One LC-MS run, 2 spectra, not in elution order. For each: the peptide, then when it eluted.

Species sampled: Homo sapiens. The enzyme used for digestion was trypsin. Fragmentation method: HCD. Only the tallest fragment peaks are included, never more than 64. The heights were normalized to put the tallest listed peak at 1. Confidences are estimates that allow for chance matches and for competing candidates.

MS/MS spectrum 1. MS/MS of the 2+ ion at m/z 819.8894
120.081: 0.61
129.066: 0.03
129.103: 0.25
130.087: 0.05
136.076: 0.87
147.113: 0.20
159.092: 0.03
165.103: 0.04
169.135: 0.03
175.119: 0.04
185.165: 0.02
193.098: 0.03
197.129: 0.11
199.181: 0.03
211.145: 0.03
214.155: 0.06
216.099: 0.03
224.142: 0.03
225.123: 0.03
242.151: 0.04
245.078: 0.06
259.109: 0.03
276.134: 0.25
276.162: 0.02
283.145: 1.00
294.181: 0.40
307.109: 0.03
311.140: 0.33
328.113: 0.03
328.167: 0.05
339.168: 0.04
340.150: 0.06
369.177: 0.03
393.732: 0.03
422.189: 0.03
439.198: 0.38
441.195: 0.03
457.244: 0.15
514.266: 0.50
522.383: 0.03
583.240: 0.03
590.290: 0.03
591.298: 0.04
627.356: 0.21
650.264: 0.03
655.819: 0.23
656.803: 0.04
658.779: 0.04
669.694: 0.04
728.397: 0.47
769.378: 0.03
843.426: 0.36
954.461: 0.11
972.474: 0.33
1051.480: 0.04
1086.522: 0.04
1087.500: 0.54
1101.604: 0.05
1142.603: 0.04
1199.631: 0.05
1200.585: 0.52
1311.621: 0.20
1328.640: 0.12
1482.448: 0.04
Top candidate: YFQLDEN(+0.98)TIGYFK
Estimated probability: 99%
Assigned peaks: immonium F at 120.08, y_1-H2O at 129.10, y_1-NH3 at 130.09, immonium Y at 136.08, y_1 at 147.11, internal QL-CO at 214.16, internal QL at 242.15, internal DE at 245.08, internal FQ at 276.13, a_2 at 283.15, y_2 at 294.18, b_2 at 311.14, b_3 at 439.20, y_3 at 457.24, y_4 at 514.27, y_5 at 627.36, y_11-H2O++ at 655.82, y_6 at 728.40, y_7 at 843.43, y_8-H2O at 954.46, y_8 at 972.47, y_9 at 1087.50, y_10 at 1200.59, y_11-NH3 at 1311.62, y_11 at 1328.64
RT (min): 46.7

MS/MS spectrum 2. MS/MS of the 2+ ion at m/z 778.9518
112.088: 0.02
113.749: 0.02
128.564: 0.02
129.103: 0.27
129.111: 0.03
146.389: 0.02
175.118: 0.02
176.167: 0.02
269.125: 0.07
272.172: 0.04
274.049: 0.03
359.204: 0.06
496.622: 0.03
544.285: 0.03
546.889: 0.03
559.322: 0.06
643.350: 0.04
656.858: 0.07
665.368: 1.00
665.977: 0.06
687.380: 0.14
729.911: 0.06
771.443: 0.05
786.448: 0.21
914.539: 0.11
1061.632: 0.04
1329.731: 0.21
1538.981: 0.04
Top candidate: VKPGNFKVQTVSPR
Estimated probability: 99%
Assigned peaks: immonium R-NH3 at 112.09, y_1 at 175.12, internal PGN at 269.13, y_2 at 272.17, y_3 at 359.20, internal PGNFK at 544.29, y_5 at 559.32, b_6 at 643.35, y_12-NH3++ at 656.86, y_12++ at 665.37, y_6 at 687.38, b_7 at 771.44, y_7 at 786.45, y_8 at 914.54, y_12 at 1329.73
RT (min): 29.8